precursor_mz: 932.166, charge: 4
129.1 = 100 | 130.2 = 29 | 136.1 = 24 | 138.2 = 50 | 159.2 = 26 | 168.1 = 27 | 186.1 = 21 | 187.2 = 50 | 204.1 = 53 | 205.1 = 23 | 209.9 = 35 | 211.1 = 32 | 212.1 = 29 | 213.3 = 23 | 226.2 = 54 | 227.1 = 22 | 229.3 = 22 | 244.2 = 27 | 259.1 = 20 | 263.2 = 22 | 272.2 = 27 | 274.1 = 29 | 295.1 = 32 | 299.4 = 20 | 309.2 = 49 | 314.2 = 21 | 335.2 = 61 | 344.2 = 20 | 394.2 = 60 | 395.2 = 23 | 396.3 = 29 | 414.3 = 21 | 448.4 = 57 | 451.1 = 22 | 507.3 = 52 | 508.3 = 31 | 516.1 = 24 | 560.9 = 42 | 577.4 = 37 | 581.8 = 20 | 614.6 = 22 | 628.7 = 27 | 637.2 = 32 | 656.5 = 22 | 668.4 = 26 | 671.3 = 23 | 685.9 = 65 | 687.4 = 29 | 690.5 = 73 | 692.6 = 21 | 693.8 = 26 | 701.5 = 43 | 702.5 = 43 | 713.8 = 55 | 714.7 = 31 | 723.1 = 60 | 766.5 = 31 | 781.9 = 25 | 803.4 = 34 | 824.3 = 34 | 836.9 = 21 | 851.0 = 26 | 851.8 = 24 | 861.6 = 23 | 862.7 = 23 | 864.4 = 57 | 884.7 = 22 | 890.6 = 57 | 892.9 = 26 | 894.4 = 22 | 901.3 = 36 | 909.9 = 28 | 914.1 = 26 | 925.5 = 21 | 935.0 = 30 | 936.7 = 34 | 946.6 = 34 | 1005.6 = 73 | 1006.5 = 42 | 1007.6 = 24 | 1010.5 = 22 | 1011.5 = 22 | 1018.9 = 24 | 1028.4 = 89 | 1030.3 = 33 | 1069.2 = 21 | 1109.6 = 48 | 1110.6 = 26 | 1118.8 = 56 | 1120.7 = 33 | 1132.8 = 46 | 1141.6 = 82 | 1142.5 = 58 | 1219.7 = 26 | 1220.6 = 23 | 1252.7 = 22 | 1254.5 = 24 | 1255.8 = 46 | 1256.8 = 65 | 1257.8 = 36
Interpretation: RKEAEGTEEGGEEEDDEEM(ox)DPQTIDSLIELSTK
Certainty: almost certain
Mods: oxidation on M19 | Molecular formula: C150H241N39O69S | Theoretical neutral mass: 3724.6269 Da | Species: Homo sapiens | Residues the ladder does not order: R1-E3, A4-G6, T7-E9, G10-E14, D15-E18, M19-D20, P21-Q22, S31-K33
What each peak is: y3 (335.2) | b3-H2O (396.3) | b3 (414.3) | y4 (448.4) | b9++ (516.1) | y5 (577.4) | b6 (671.3) | y6 (690.5) | y13++ or b19+++ (723.1) | b14++ (766.5) | y7 (803.4) | y8 (890.6) | y9 (1005.6) | y9 isotope (1006.5) | b18++ (1010.5) | y10 (1118.8) | b20++ (1141.6) | y11 (1219.7) | y11 isotope (1220.6)

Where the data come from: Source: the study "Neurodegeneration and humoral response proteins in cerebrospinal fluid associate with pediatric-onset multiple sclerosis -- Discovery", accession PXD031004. The origin of the sample is Homo sapiens. Conditions of this sample: material: cerebrospinal fluid; time: first demyelinating attack. Digestion enzyme: trypsin. Measurements were performed with Orbitrap Fusion as the instrument. Fragment tolerance: 0.5 m/z.